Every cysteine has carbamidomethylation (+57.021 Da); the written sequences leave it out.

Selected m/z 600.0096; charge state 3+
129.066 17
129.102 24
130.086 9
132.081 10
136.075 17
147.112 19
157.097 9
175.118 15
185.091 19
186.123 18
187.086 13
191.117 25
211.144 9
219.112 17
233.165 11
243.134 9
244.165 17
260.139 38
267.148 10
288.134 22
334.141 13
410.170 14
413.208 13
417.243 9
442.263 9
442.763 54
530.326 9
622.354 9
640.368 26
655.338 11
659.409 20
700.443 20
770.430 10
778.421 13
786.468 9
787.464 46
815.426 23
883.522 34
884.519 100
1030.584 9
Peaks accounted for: 147.112 -> y1 | 417.243 -> y4 | 530.326 -> y5 | 787.464 -> y8 | 884.519 -> y9 | 442.763 -> y9++ | 219.112 -> b2 | 815.426 -> b8 | 129.102 -> y1-H2O | 130.086 -> y1-NH3 | 191.117 -> a2 | 157.097 -> internal-GV | 185.091 -> internal-SP | 211.144 -> internal-PL
Potential peptides:
#1 AFESPLLGVPSVALNGVK | 90%
Molecular formula: C83H136N20O24 | Calculated monoisotopic mass: 1797.0036 Da | Error: +1.9 ppm | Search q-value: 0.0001 | Source protein: Gamma-interferon inducible lysosomal thiol reductase (100121049, A0A7M7G873) | Location: 168-185 | Taxon: Nasonia vitripennis | Order not fixed by the main ion series: A1-F2, E3-G8, S11-A13, N15-V17

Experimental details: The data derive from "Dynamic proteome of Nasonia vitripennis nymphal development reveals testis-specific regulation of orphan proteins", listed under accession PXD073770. This sample is of Nasonia vitripennis origin. Cleaved with trypsin. MS instrument: Q Exactive HF.